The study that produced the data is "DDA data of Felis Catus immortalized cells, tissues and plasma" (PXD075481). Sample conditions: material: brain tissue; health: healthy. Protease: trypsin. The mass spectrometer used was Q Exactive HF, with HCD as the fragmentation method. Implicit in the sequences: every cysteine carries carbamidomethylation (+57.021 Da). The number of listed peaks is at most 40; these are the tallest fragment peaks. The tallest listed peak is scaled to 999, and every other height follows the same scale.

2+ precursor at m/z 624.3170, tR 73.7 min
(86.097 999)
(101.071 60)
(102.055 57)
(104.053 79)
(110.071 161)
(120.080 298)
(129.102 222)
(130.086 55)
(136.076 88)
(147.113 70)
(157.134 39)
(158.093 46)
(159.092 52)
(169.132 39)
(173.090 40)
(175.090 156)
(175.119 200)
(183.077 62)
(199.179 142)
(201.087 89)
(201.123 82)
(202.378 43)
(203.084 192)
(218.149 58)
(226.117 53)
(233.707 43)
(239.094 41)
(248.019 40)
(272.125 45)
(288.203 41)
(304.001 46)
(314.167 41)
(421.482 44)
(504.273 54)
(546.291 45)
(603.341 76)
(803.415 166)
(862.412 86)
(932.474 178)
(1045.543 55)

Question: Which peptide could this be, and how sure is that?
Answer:
- MALEAEVSELR (firm, 99%)

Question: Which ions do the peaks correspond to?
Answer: 86.097 (immonium L/I); 102.055 (immonium E); 104.053 (immonium M); 158.093 (y1-NH3); 173.090 (int. EA-CO); 175.090 (a2); 175.119 (y1); 183.077 (int. EA-H2O); 201.087 (int. EA); 203.084 (b2); 288.203 (y2); 314.167 (int. ALE); 504.273 (y4); 603.341 (y5); 803.415 (y7); 932.474 (y8); 1045.543 (y9)

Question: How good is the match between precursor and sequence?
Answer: With a calculated m/z of 624.3186, the error comes to -2.6 ppm.

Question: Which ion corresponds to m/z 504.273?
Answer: m/z 504.273 corresponds to y4, i.e. the last 4 residues (SELR), charge 1+.